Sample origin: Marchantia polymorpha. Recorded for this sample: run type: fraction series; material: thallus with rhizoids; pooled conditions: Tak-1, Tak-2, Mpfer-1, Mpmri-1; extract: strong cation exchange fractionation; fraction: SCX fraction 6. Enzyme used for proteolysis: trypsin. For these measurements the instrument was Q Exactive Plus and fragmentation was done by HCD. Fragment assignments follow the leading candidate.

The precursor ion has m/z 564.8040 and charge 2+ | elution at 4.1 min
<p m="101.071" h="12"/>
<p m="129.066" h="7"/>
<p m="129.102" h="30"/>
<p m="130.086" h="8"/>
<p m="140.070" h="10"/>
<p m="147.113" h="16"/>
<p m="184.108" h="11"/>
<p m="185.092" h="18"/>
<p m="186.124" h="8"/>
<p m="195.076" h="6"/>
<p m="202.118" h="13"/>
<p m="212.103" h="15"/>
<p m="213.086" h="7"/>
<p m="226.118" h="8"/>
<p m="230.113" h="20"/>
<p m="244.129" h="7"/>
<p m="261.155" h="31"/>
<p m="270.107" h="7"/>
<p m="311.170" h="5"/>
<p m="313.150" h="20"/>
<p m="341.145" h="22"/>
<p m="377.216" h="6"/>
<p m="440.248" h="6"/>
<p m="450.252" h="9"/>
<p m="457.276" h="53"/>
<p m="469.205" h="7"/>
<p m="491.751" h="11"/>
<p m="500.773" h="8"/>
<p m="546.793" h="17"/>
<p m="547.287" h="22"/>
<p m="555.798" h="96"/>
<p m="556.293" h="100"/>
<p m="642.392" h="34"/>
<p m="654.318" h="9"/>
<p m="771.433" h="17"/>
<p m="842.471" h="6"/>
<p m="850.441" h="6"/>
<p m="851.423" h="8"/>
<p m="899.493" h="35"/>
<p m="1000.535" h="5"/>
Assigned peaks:
y1	147.113
y2	261.155
y4	457.276
y6	642.392
y7	771.433
y8	842.471
y9	899.493
y9²⁺	450.252
y10	1000.535
y10²⁺	500.773
b2	230.113
b10²⁺	491.751
y1-H2O	129.102
y1-NH3	130.086
y2-NH3	244.129
y4-NH3	440.248
y7-H2O²⁺	377.216
b2-H2O	212.103
b2-NH3	213.086
b3-NH3	270.107
b4-NH3	341.145
b5-H2O	469.205
b7-H2O	654.318
b9-H2O	850.441
b9-NH3	851.423
a1	101.071
a2	202.118
p-H2O²⁺	555.798
p-NH3²⁺	556.293
int. GA	129.066
int. GK	186.124
int. PVN	311.170
Peptide call: QTGAEGKPVNK, very strong
Mods: none; Calculated monoisotopic mass: 1127.5935 Da; Precursor mass error: -0.0 ppm; Backbone bonds with an ion: 8 of 10; Observed mass: 1127.593 Da